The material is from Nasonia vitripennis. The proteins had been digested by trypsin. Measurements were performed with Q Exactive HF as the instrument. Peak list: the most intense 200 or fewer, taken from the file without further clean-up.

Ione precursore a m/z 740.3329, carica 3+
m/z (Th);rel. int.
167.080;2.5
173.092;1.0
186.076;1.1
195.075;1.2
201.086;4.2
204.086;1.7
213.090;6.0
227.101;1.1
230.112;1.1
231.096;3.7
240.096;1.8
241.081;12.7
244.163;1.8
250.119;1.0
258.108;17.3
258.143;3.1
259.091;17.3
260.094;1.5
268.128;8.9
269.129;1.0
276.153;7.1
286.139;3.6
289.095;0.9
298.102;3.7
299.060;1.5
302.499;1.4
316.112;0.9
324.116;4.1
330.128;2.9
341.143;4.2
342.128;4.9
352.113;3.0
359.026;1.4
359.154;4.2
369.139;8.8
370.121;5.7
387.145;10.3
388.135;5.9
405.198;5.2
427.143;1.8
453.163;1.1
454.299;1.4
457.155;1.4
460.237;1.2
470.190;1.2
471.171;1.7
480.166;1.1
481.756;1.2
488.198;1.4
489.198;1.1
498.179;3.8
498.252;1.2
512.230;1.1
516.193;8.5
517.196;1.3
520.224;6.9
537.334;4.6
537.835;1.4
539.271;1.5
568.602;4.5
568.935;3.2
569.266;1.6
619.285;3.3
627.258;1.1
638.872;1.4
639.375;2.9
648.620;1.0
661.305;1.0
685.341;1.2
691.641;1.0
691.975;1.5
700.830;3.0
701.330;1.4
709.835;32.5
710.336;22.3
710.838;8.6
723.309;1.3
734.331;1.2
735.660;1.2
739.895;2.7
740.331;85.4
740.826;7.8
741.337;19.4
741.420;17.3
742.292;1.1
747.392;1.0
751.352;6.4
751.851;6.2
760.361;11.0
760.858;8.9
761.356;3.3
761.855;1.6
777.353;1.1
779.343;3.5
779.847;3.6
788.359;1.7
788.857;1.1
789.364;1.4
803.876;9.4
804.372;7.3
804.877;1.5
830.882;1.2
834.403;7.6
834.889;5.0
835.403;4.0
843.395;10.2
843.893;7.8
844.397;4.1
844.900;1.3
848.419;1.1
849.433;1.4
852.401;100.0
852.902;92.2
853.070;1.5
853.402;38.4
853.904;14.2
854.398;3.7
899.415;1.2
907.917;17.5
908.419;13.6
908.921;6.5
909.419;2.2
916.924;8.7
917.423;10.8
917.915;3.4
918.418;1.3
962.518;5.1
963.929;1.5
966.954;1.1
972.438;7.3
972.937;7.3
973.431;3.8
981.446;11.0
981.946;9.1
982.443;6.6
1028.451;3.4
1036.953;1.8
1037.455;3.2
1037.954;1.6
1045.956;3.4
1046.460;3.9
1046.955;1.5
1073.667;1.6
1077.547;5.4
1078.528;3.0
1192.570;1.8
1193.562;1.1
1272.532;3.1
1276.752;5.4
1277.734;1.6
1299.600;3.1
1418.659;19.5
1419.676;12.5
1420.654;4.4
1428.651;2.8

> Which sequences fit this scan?
GAEEEPSTPEDDKSKVDEEK
Match confidence: high, 99%

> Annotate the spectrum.
276.153 is y2+, 405.198 is y3+, 520.224 is y4+, 619.285 is y5+, 747.392 is y6+, 962.518 is y8+, 481.756 is y8++, 1077.547 is y9+, 539.271 is y9++, 1192.570 is y10+, 661.305 is y11++, 1418.659 is y12+, 709.835 is y12++, 760.361 is y13++, 803.876 is y14++, 852.401 is y15++, 916.924 is y16++, 981.446 is y17++, 1045.956 is y18++, 258.108 is b3+, 387.145 is b4+, 516.193 is b5+, 972.438 is b18++, 1036.953 is b19++, 258.143 is y2-H2O+, 700.830 is y12-H2O++, 751.352 is y13-H2O++, 843.395 is y15-H2O++, 1037.455 is y18-NH3++, 240.096 is b3-H2O+, 369.139 is b4-H2O+, 498.179 is b5-H2O+, 230.112 is a3+, 359.154 is a4+, 488.198 is a5+, 734.331 is precursor-H2O+++, 740.331 is precursor+++, 173.092 is int(AE-CO), 201.086 is int(AE), 227.101 is int(EP), 231.096 is int(EE-CO), 241.081 is int(EE-H2O), 259.091 is int(EE), 268.128 is int(PST-H2O), 286.139 is int(PST), 324.116 is int(PED-H2O), 330.128 is int(AEE), 342.128 is int(PED), 370.121 is int(EEE-H2O), 388.135 is int(EEE), 457.155 is int(PEDD), 627.258 is int(PSTPED), 260.094 is int(EE) 13C, 269.129 is int(PST-H2O) 13C, 517.196 is b5+ 13C, 701.330 is y12-H2O++ 13C, 710.336 is y12++ 13C, 710.838 is y12++ 13C2, 751.851 is y13-H2O++ 13C, 760.858 is y13++ 13C, 761.356 is y13++ 13C2, 761.855 is y13++ 13C3, 804.372 is y14++ 13C, 804.877 is y14++ 13C2, 843.893 is y15-H2O++ 13C, 844.397 is y15-H2O++ 13C2, 844.900 is y15-H2O++ 13C3, 852.902 is y15++ 13C, 853.402 is y15++ 13C2, 853.904 is y15++ 13C3, 917.423 is y16++ 13C, 972.937 is b18++ 13C, 973.431 is b18++ 13C2, 981.946 is y17++ 13C, 982.443 is y17++ 13C2, 1037.954 is y18-NH3++ 13C, 1046.460 is y18++ 13C, 1046.955 is y18++ 13C2

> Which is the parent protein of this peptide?
VWFC domain-containing protein (A0A7M7IMN5), residues 1608 to 1627 (other genes whose proteins hold it: 1).

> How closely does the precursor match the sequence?
The calculated m/z equals 740.3326; accordingly, the error equals +0.3 ppm.

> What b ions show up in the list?
b3, b4, b5, b18 and b19.